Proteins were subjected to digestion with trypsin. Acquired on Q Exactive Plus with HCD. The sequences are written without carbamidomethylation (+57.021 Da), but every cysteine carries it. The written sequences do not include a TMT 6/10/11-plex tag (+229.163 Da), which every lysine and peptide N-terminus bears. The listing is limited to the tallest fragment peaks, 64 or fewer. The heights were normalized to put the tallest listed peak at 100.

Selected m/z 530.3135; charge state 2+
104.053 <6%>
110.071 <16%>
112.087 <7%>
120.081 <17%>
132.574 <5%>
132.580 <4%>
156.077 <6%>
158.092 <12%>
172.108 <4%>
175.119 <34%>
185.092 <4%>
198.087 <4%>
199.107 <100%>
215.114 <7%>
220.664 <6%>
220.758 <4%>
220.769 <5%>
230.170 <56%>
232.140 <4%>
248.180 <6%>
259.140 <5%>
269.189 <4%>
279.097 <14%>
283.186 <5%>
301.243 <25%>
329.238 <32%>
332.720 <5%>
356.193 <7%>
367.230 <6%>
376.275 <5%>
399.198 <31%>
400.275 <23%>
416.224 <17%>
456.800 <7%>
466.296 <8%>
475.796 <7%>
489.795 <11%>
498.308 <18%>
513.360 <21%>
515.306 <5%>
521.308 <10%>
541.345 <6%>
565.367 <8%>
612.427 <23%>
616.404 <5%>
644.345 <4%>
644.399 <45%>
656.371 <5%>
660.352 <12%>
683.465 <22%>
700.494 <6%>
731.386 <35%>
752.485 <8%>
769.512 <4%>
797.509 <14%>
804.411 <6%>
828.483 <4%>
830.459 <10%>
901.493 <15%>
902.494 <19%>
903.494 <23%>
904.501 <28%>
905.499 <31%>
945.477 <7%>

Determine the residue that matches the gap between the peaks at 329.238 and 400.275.
Difference 71.037, in line with alanine (A) (residue mass 71.037).

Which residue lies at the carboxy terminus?
Residue: arginine (R).

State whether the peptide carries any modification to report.
No, there is none to report.

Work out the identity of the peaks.
immonium M (104.053), immonium R-NH3 (112.087), y1-NH3 (158.092), y1 (175.119), y2-NH3 (215.114), intact tag (230.170), y2 (232.140), a1 (301.243), b1 (329.238), y4-NH3 (399.198), b2 (400.275), y4 (416.224), precursor-H2O²⁺ (521.308), a4 (616.404), b4 (644.399), y6 (660.352), y7 (731.386), b6 (828.483)

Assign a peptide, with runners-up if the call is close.
VAMIPSGR (probable)